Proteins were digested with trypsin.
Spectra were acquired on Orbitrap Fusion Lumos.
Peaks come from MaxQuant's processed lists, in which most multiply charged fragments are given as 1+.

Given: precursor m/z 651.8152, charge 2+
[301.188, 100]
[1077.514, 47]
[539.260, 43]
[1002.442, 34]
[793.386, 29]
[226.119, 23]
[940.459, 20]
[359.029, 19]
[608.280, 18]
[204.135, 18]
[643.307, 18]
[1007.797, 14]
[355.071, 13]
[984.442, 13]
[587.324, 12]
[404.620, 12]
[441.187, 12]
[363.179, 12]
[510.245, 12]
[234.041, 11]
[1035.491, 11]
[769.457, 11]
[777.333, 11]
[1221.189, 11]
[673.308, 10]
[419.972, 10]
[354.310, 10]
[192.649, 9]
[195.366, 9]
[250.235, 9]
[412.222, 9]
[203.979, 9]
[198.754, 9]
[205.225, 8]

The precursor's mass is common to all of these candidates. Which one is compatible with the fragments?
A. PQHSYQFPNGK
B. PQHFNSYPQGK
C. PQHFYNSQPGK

C.

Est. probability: 0.99
Matched peaks: y3 301.188; y9 1077.514; y9++ 539.260; b8 1002.442; y7 793.386; b2 226.119; y8 940.459; y2 204.135; parent-NH3++ 643.307; b8-H2O 984.442; b3 363.179; b4 510.245; b5 673.308; y4-NH3 412.222